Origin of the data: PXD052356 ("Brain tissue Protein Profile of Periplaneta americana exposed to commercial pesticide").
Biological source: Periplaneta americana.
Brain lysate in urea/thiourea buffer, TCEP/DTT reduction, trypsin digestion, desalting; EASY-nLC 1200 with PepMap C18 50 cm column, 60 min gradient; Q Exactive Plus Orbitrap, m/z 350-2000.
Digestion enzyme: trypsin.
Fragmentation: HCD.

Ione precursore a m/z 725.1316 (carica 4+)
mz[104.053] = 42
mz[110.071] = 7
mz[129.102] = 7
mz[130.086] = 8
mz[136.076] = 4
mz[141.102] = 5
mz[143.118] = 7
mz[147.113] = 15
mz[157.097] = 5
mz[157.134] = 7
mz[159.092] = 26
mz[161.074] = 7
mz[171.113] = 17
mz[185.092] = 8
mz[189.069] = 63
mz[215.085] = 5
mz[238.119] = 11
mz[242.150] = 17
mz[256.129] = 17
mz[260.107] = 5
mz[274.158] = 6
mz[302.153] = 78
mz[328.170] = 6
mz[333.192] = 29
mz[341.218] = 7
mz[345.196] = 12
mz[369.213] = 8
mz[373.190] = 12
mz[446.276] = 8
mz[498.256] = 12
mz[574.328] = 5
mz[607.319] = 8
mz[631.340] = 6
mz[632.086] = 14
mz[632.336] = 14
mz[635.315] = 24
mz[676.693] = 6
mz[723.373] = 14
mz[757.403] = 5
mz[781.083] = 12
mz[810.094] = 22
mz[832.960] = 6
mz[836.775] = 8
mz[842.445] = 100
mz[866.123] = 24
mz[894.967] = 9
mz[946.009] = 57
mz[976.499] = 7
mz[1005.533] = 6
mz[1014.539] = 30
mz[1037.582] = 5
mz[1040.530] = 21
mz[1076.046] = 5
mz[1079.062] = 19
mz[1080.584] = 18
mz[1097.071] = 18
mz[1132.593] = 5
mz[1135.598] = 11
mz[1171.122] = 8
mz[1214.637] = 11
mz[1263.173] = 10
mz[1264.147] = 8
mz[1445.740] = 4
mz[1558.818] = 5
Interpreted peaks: 147.113 y1, 333.192 y2, 446.276 y3, 1080.584 y8, 832.960 y13^2+, 946.009 y15^2+, 1014.539 y16^2+, 676.693 y16^3+, 1079.062 y17^2+, 1135.598 y18^2+, 757.403 y18^3+, 1171.122 y19^2+, 781.083 y19^3+, 1214.637 y20^2+, 810.094 y20^3+, 1263.173 y21^2+, 842.445 y21^3+, 866.123 y22^3+, 189.069 b2, 302.153 b3, 373.190 b4, 129.102 y1-H2O, 130.086 y1-NH3, 1005.533 y16-H2O^2+, 161.074 a2, 274.158 a3, 345.196 a4, 143.118 internal GL-CO, 157.097 internal PS-CO, 171.113 internal GL, 185.092 internal PS, 238.119 internal APS-H2O, 242.150 internal QL, 256.129 internal APS, 369.213 internal LAPS, 498.256 internal PSALE, 635.315 internal PVFYQ, 104.053 M immonium, 110.071 H immonium, 136.076 Y immonium, 159.092 W immonium
Match: MGLAPSALEHPETVLRDPVFYQLWK
Estimated probability: 0.99
Runners-up: -
Molecular formula: C135H205N33O36S | Theoretical neutral mass: 2896.4946 Da | Precursor mass error: +0.9 ppm | Share of listed intensity explained: 81% | Cleavages seen: 14 of 24 | Observed mass: 2896.497 Da